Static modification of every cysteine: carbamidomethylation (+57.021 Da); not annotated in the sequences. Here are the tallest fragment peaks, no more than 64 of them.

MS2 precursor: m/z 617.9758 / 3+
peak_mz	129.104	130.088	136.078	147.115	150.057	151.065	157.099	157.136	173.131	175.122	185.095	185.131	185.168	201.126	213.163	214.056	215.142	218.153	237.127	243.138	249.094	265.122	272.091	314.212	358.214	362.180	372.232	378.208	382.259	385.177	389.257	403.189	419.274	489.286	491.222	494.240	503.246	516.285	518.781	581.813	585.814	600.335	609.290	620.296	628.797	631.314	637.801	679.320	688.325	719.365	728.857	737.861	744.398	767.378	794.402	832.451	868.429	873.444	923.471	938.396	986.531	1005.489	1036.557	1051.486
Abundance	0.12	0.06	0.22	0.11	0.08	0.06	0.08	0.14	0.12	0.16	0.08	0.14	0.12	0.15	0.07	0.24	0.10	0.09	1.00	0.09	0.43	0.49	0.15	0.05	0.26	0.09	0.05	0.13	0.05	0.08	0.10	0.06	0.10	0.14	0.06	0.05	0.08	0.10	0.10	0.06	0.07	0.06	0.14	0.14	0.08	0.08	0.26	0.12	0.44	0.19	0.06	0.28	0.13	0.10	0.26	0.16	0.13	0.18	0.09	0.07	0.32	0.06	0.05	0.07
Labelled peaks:
y1 +R 175.122
y4 +SNI 489.286
y6 +YD 767.378
y7 +T 868.429
y8 +H 1005.489
y8 2+ 503.246
y10 2+ +PD 609.290
y11 2+ +G 637.801
y12 2+ +T 688.325
y13 2+ +V 737.861
y14 2+ +I 794.402
b2 +TY 265.122
b3 +I 378.208
y8-H2O 2+ 494.240
y11-H2O 2+ 628.797
y12-H2O 2+ 679.320
y13-H2O 2+ 728.857
a2 237.127
internal VT-CO 173.131
internal IV-CO 185.168
internal VT 201.126
internal IV 213.163
internal IVT 314.212
immonium Y 136.078
Sequences that fit:
1. TYIVTGPDHTYDSNIR	99%
Modified residues: none
Intensity explained: 50%
Cleavages seen: 10 of 15
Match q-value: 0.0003
Neutral mass: 1850.906 Da
Order taken from the database: T1-Y2, P7-D8, Y11-D12, S13-I15
Probable second peptide in the scan: TM(+15.99)IELDGTPNK, 2+, precursor 617.81. Ions: y1 147.115, b2 249.094, y3 358.214, b3 362.180, b4 491.222, y5 516.285, y6 631.314, y7 744.398, y8 873.444, y9 986.531

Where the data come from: Conditions of this sample: material: bacterial cells; medium: meat simulation medium; time: exponential growth phase. The proteins underwent trypsin digestion. Recorded with HCD fragmentation (instrument: Q Exactive HF-X).